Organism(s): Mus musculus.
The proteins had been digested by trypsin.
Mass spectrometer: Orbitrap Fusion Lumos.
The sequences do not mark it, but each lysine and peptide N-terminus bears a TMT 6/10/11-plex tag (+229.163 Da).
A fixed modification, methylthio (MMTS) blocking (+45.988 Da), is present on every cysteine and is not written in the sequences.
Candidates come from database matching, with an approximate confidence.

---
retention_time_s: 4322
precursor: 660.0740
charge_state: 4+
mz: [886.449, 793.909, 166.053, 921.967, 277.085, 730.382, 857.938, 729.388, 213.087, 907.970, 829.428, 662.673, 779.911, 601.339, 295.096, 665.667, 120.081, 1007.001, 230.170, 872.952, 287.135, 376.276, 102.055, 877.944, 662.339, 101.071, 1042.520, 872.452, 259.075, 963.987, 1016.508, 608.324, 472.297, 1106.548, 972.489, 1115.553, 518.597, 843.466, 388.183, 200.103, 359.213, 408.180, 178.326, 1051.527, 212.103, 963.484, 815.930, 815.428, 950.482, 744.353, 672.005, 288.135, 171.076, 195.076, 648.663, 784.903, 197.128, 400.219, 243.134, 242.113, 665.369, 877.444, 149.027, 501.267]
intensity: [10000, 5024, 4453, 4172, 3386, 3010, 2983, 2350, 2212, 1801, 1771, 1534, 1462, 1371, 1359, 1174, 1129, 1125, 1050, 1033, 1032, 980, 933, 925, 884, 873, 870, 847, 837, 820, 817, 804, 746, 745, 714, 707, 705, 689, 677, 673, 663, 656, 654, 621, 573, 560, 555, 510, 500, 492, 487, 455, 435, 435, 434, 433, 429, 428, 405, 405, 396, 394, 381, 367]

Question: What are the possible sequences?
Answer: ELEEISERLEEAGGATSAQIEM[Oxidation] (99%)

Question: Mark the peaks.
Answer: 101.07 -> immonium Q, 102.06 -> immonium E, 166.05 -> y1+, 200.10 -> int. AQ, 230.17 -> intact tag, 243.13 -> int. LE, 277.09 -> y2-H2O+, 287.14 -> int. SAQ, 295.10 -> y2+, 359.21 -> b1+, 388.18 -> int. TSAQ, 400.22 -> int. SAQI, 408.18 -> y3+, 472.30 -> b2+, 601.34 -> b3+, 608.32 -> b8++, 729.39 -> b10++, 730.38 -> b4+, 784.90 -> b11-H2O++, 793.91 -> b11++, 829.43 -> b12++, 843.47 -> b5+, 857.94 -> b13++, 877.44 -> b14-H2O++, 886.45 -> b14++, 921.97 -> b15++, 963.48 -> b16-H2O++, 963.99 -> b16-NH3++, 972.49 -> b16++, 1007.00 -> b17-H2O++, 1042.52 -> b18-H2O++, 1051.53 -> b18++, 1106.55 -> b19-H2O++, 1115.55 -> b19++